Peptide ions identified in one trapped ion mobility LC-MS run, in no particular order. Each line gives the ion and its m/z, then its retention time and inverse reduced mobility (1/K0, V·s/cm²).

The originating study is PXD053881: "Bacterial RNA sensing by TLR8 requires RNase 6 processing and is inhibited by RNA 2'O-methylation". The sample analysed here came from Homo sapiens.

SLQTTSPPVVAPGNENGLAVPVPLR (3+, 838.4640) RT 77.0 min; 1/K0 = 0.955
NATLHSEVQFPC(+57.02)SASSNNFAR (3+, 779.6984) RT 49.1 min; 1/K0 = 0.887
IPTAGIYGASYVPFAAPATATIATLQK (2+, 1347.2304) RT 87.3 min; 1/K0 = 1.422
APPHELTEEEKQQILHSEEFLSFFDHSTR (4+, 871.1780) RT 79.1 min; 1/K0 = 1.048
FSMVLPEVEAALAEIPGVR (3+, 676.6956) RT 95.0 min; 1/K0 = 0.910
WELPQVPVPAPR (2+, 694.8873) RT 77.1 min; 1/K0 = 0.940
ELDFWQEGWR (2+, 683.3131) RT 78.2 min; 1/K0 = 0.932
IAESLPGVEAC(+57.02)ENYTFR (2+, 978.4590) RT 66.5 min; 1/K0 = 1.127
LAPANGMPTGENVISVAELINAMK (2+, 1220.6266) RT 91.3 min; 1/K0 = 1.310
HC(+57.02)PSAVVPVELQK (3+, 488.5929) RT 34.0 min; 1/K0 = 0.807
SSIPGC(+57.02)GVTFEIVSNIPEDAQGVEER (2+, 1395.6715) RT 83.3 min; 1/K0 = 1.365
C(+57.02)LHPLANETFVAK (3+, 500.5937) RT 36.7 min; 1/K0 = 0.815
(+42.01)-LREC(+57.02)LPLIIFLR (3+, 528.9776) RT 90.4 min; 1/K0 = 0.805
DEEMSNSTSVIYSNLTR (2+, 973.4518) RT 66.3 min; 1/K0 = 1.140
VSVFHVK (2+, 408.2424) RT 16.4 min; 1/K0 = 0.766
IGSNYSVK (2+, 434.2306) RT 10.9 min; 1/K0 = 0.759
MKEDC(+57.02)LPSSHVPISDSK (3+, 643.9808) RT 27.1 min; 1/K0 = 0.840
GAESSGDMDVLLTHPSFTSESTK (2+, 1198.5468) RT 64.7 min; 1/K0 = 1.422
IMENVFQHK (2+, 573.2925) RT 28.8 min; 1/K0 = 0.893